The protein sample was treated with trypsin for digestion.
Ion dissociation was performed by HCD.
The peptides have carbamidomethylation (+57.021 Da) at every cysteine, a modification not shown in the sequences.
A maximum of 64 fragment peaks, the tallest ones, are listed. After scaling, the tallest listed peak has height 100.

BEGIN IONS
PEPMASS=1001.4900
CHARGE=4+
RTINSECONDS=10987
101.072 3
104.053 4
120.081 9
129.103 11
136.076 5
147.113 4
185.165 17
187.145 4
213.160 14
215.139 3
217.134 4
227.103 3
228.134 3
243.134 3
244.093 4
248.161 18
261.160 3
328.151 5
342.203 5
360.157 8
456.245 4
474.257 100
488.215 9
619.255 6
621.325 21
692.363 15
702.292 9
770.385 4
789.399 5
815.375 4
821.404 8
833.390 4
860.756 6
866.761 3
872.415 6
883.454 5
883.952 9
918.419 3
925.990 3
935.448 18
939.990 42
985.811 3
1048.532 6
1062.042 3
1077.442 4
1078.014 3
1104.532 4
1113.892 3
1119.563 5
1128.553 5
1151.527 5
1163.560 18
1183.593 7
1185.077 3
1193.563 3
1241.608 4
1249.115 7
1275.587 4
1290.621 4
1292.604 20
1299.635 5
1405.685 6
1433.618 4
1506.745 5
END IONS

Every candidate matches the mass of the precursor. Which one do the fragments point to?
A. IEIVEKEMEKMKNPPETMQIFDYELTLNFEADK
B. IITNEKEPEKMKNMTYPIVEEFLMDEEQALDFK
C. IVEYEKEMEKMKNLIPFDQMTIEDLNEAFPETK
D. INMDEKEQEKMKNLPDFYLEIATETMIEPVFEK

C, sequence IVEYEKEMEKMKNLIPFDQMTIEDLNEAFPETK.

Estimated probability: 99%
Fragment ions:
y4	474.257
b15^2+	939.990
y5	621.325
y11	1292.604
y2	248.161
y10	1163.560
y8	935.448
a2	185.165
y6	692.363
b2	213.160
y1-H2O	129.103
imm(F)	120.081
internal-PFDQ	488.215
b14^2+ isotope	883.952
y7	821.404
internal-PFD	360.157
b19^2+	1183.593
b20^2+	1249.115
y9	1048.532
y12	1405.685
internal-PFDQM	619.255
b3	342.203
b21^2+	1299.635
imm(Y)	136.076
b18^2+	1119.563
internal-PET	328.151
b19^3+	789.399
b9	1151.527
b14^2+	883.454
y13	1506.745
internal-DQ	244.093
y1	147.113
y4-H2O	456.245
internal-TI-CO	187.145
b27^3+	1104.532
imm(M)	104.053
internal-TI	215.139
internal-PE	227.103
b21^3+	866.761
y8-NH3	918.419
b17^2+	1062.042
imm(Q)	101.072
internal-NL	228.134
b24^3+	985.811
internal-IE	243.134